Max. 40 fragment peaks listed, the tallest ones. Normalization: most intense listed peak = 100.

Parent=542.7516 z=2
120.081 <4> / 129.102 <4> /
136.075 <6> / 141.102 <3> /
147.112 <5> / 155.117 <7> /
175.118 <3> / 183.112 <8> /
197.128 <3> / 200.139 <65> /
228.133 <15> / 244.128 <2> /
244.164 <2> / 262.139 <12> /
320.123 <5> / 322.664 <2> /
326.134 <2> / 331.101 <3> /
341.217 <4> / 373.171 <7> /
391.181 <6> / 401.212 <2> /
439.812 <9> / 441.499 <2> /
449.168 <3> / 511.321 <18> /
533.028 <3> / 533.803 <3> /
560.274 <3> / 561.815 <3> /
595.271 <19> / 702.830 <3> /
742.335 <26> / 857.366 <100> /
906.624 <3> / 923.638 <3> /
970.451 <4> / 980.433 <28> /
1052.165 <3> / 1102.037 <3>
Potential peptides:
1. NIDFGFEDK (confidence 0.99)
Molecular formula: C49H69N11O17; Precursor mass error: +1.3 ppm; Share of listed intensity explained: 69%; Backbone bonds with an ion: 7 of 8; Neutral mass: 1083.489 Da; Residues whose order the peaks leave open: G5-F6
What each peak is:
imm. F: 120.081
y1-18: 129.102
y1: 147.112
a2: 200.139
b2: 228.133
y2-18: 244.128
y2: 262.139
int DFG: 320.123
b3-17: 326.134
y3-18: 373.171
y3: 391.181
int GFED: 449.168
y5: 595.271
y6: 742.335
y7: 857.366
y8: 970.451

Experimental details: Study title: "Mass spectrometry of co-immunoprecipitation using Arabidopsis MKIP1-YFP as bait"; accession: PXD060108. This one is from Arabidopsis thaliana. Conditions of this sample: strain: Col-0; extract: anti-YFP co-immunoprecipitate. Digest: trypsin. The mass spectrometer used for acquisition was Q Exactive. Charge deconvolution was applied to those fragments whose charge was readable.